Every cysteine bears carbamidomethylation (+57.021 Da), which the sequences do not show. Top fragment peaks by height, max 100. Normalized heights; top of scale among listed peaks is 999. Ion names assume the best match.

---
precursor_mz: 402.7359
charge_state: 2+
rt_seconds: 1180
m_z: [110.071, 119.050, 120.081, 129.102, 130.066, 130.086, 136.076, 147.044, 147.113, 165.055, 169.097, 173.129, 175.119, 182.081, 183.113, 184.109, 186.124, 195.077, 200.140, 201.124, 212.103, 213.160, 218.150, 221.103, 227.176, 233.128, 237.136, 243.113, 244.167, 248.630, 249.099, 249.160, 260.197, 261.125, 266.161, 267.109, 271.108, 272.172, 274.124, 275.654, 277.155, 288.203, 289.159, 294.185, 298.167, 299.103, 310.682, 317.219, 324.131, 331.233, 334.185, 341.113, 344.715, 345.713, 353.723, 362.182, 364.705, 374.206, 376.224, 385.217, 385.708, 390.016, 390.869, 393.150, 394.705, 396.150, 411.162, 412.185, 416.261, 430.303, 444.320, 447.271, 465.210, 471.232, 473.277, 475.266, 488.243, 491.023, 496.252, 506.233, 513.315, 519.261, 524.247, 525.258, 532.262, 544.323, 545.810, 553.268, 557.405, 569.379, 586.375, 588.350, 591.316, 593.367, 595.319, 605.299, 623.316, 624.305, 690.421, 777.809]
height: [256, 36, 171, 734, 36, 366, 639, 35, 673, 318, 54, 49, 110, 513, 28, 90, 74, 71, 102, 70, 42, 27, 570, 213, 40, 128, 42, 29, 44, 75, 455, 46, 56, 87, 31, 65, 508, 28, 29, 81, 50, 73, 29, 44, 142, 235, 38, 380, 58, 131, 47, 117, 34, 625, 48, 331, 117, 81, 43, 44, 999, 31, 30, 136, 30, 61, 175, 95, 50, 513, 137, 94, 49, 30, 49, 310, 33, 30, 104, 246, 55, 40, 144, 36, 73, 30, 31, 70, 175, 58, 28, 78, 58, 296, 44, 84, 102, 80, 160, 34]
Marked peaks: y1-H2O = 129.102; y1-NH3 = 130.086; imm Y = 136.076; y1 = 147.113; a2 = 184.109; b2-NH3 = 195.077; y2-H2O = 200.140; y2-NH3 = 201.124; b2 = 212.103; y2 = 218.150; y3 = 317.219; y6(2+) = 345.713; internal PYL = 374.206; internal YLV = 376.224; y4 = 430.303; internal PYLV = 473.277; y5 = 593.367; y6 = 690.421
Proposed peptide: NPYLVAK
Confidence: 99%
Alternatives: none found
Molecular formula: C38H61N9O10 | Theoretical neutral mass: 803.4541 Da | Precursor mass error: +3.9 ppm | Intensity explained: 38% | Measured neutral mass: 803.457 Da | Order taken from the database: none

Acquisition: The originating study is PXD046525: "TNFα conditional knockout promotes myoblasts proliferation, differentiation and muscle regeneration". Sample species: Mus musculus. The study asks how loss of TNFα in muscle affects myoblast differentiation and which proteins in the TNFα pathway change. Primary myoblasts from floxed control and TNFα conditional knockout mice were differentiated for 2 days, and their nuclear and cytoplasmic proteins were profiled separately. Experimental condition: material: primary myoblasts; genotype: floxed control (Tnf flox); time: 2 days differentiation; extract: cytoplasmic protein fraction. Peptides were produced with trypsin as the protease. Fragmentation was carried out by HCD, with Orbitrap Exploris 480 as the instrument.